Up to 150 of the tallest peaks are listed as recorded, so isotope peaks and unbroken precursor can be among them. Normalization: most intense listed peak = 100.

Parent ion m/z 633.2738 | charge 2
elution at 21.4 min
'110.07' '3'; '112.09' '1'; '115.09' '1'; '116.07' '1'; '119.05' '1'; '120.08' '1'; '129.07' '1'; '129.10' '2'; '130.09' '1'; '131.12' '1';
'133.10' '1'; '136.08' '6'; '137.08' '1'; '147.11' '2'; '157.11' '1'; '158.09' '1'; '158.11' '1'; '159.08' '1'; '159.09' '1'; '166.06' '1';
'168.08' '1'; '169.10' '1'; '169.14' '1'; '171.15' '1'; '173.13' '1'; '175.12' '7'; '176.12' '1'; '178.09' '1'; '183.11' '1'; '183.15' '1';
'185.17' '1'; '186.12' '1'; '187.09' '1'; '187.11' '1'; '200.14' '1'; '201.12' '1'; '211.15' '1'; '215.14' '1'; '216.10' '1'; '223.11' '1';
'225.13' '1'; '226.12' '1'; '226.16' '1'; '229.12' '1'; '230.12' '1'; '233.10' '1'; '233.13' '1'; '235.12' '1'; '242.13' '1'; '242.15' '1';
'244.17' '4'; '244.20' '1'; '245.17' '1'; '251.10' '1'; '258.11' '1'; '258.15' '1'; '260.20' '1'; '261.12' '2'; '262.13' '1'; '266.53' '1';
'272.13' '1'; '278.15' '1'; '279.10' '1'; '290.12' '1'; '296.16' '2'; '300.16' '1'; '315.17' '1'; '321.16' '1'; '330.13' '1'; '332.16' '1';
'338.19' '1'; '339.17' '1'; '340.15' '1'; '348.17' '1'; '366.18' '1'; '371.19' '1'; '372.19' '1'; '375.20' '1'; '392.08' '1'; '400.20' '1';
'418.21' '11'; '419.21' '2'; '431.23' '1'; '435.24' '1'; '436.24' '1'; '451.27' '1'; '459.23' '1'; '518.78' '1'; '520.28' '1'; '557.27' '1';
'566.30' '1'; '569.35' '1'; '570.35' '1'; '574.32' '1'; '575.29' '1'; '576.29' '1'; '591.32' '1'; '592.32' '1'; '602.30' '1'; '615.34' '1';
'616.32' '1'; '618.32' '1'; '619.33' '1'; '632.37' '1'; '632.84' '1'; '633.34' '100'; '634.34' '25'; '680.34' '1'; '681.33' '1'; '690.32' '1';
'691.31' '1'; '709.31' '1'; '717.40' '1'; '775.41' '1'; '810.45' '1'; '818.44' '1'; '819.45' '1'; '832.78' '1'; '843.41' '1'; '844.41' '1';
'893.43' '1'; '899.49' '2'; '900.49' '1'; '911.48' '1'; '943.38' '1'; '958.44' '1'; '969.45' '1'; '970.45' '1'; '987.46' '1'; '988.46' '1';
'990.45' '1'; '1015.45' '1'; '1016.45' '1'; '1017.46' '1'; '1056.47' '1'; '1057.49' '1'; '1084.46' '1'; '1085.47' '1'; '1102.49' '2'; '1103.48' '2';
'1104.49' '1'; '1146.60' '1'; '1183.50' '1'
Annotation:
112.09,imm R-NH3
136.08,imm Y
137.08,imm Y iso1
157.11,y1-H2O
158.09,y1-NH3
175.12,y1
176.12,y1 iso1
223.11,a2
233.10,b2-H2O
251.10,b2
290.12,b3-H2O
332.16,y5-NH3^2
451.27,y3
566.30,y4
680.34,y5
843.41,y6
844.41,y6 iso1
958.44,y7
1015.45,y8
1016.45,y8 iso1
1017.46,y8 iso2
1084.46,y9-H2O
1085.47,y9-NH3
1102.49,y9
1103.48,y9 iso1
1104.49,y9 iso2
Peptide call: YSGS[+27.9949]YNDYLR (probable, 90%)
PTMs: formylation on S4
Chemical formula: C56H76N14O20
Error: -2.4 ppm
Taxon: Homo sapiens
Neutral mass: 1264.533 Da
Residues whose order the peaks leave open: Y8-L9

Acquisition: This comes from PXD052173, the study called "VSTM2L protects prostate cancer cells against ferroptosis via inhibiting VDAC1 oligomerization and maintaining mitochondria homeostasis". Source species: Homo sapiens. Anti-Flag immunoprecipitation with protein A/G agarose from LNCaP lysates, SDS-PAGE, Coomassie staining, excision of differential bands, in-gel digestion; LC-MS/MS on Q Exactive HF. The sample: strain: LNCaP; material: cells; health: prostate cancer; genotype: overexpression of Flag-VDAC1; treatment: anti-Flag pull-down of VDAC1; extract: anti-Flag immunoprecipitate, gel bands. The digestion used trypsin. Peptides were fragmented with HCD and the spectra were recorded on Q Exactive HF.